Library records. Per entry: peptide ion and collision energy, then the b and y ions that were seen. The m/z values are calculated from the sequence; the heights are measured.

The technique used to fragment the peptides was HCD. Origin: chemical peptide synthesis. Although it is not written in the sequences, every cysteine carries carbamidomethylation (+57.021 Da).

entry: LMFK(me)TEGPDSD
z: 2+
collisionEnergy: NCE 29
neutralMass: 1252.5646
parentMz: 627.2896
mz_array: [134.0448, 221.0768, 245.1318, 411.2149, 433.1565, 490.1780, 517.2548, 560.7708, 570.7475, 619.2206, 635.3585, 720.2682, 764.4011, 821.4226, 862.3788, 1009.4473, 1033.5023, 1140.4878]
intensity_array: [110, 509, 390, 20, 140, 180, 200, 160, 20, 30, 90, 50, 350, 490, 160, 999, 759, 170]
assignment: ["y1", "y2", "b2", "b7^2+", "y4", "y5", "b9^2+", "b10^2+", "y10^2+", "y6", "b5", "y7", "b6", "b7", "y8", "y9", "b9", "y10"]

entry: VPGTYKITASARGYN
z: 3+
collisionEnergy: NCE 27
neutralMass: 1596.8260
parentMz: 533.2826
mz_array: [133.0608, 197.1284, 420.2039, 580.2838, 622.3251, 646.3559, 667.3158, 672.8489, 701.3597, 733.3936, 738.3529, 749.8860, 839.4006, 952.4847]
intensity_array: [125, 125, 42, 42, 42, 42, 250, 83, 874, 83, 208, 999, 250, 83]
assignment: ["y1", "b2", "y8^2+", "y5", "y11^2+", "b6", "y6", "y12^2+", "y13^2+", "b14^2+", "y7", "y14^2+", "y8", "y9"]

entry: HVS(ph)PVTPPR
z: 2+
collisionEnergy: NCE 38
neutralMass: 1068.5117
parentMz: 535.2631
mz_array: [175.1190, 237.1346, 272.1717, 333.7003, 369.2245, 404.1330, 470.2722, 569.3406, 600.2542, 666.3933, 833.3917]
intensity_array: [140, 779, 30, 30, 370, 40, 160, 70, 20, 999, 10]
assignment: ["y1", "b2", "y2", "y6^2+", "y3", "b3", "y4", "y5", "b5", "y6", "y7"]

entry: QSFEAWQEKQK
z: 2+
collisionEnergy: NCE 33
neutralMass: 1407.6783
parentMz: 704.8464
mz_array: [147.1128, 216.0979, 275.1714, 363.1663, 403.2664, 459.2456, 492.2089, 523.7669, 532.3090, 563.2460, 597.3011, 631.7936, 640.8171, 660.3675, 846.4468, 917.4839, 1046.5265, 1193.5950, 1280.6270]
intensity_array: [480, 529, 400, 200, 490, 180, 110, 80, 500, 80, 270, 110, 210, 599, 989, 999, 609, 440, 230]
assignment: ["y1", "b2", "y2", "b3", "y3", "y7^2+", "b4", "y8^2+", "y4", "b5", "y9^2+", "b10^2+", "y10^2+", "y5", "y6", "y7", "y8", "y9", "y10"]

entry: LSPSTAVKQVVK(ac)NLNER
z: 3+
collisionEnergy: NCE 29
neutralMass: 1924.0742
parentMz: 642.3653
mz_array: [175.1190, 201.1234, 304.1616, 408.2221, 418.2045, 457.7563, 531.2885, 635.3673, 645.3315, 684.9016, 720.4201, 770.9439, 811.4672, 814.4600, 815.4370, 862.9863, 906.5023, 912.5149, 914.5054, 1013.5738, 1141.6324, 1269.7274]
intensity_array: [155, 422, 28, 127, 267, 99, 225, 324, 675, 253, 267, 661, 155, 760, 858, 999, 141, 28, 422, 239, 225, 127]
assignment: ["y1", "b2", "y2", "y6^2+", "y3", "y7^2+", "y4", "y10^2+", "y5", "y11^2+", "y12^2+", "y13^2+", "b15^2+", "y14^2+", "y6", "y15^2+", "y16^2+", "b9", "y7", "y8", "y9", "y10"]

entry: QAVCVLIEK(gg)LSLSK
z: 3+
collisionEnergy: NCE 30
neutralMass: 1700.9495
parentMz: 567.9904
mz_array: [147.1128, 200.1030, 234.1448, 299.1714, 347.2289, 395.2451, 434.2609, 459.2020, 459.7664, 516.3084, 547.3450, 558.2704, 572.8505, 622.3846, 671.3545, 702.4000, 751.9342, 784.4386, 787.4528, 789.4828, 913.4811, 918.5255, 1031.6095, 1144.6936, 1243.7620]
intensity_array: [160, 120, 350, 130, 160, 150, 509, 100, 200, 460, 549, 260, 290, 140, 200, 370, 130, 40, 50, 480, 50, 999, 619, 210, 50]
assignment: ["y1", "b2", "y2", "b3", "y3", "y6^2+", "y4", "b4", "y7^2+", "y8^2+", "y5", "b5", "y9^2+", "y10^2+", "b6", "y11^2+", "y12^2+", "b7", "y13^2+", "y6", "b8", "y7", "y8", "y9", "y10"]

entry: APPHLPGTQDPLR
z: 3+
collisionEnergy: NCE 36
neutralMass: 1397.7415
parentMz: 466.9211
mz_array: [169.0972, 175.1190, 193.1315, 288.2030, 385.2558, 403.2088, 442.2352, 500.2827, 516.2929, 628.3413, 670.3671, 729.3890, 786.4105, 883.4632, 996.5472, 1133.6062]
intensity_array: [80, 200, 60, 50, 999, 60, 30, 120, 80, 90, 20, 30, 70, 360, 70, 10]
assignment: ["b2", "y1", "y3^2+", "y2", "y3", "b4", "y8^2+", "y4", "b5", "y5", "b7", "y6", "y7", "y8", "y9", "y10"]

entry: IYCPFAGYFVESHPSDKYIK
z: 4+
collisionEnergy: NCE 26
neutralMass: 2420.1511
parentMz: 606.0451
mz_array: [147.1128, 277.1547, 425.7371, 434.8945, 437.1853, 483.9173, 494.2665, 537.7825, 538.2717, 551.3552, 602.3038, 651.8381, 662.3316, 681.3065, 715.6752, 725.3723, 752.3436, 806.9039, 809.3651, 835.4147, 850.4669, 870.9332, 944.4674, 972.4284, 992.9938]
intensity_array: [97, 32, 32, 43, 118, 86, 32, 97, 97, 32, 408, 687, 172, 172, 226, 999, 54, 161, 258, 419, 204, 226, 43, 129, 107]
assignment: ["y1", "b2", "y7^2+", "y11^3+", "b3", "y12^3+", "y8^2+", "y9^2+", "y13^3+", "y4", "y10^2+", "y11^2+", "y17^3+", "b5", "y18^3+", "y12^2+", "b6", "y13^2+", "b7", "y14^2+", "y7", "y15^2+", "y16^2+", "b8", "y17^2+"]

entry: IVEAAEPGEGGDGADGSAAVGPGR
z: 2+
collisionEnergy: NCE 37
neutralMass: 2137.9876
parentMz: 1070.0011
mz_array: [175.1190, 213.1598, 232.1404, 329.1932, 342.2024, 386.2146, 413.2395, 484.2766, 485.2831, 556.3202, 627.3573, 714.3893, 763.8452, 771.4108, 886.4377, 957.4749, 1014.4963, 1129.5232, 1186.5447, 1243.5662, 1372.6088, 1429.6302, 1526.6830, 1655.7256, 1726.7627]
intensity_array: [40, 200, 20, 100, 140, 310, 110, 50, 100, 80, 50, 40, 120, 999, 260, 40, 400, 40, 40, 200, 30, 60, 460, 20, 20]
assignment: ["y1", "b2", "y2", "y3", "b3", "y4", "b4", "b5", "y5", "y6", "y7", "y8", "y18^2+", "y9", "y10", "y11", "y12", "y13", "y14", "y15", "y16", "y17", "y18", "y19", "y20"]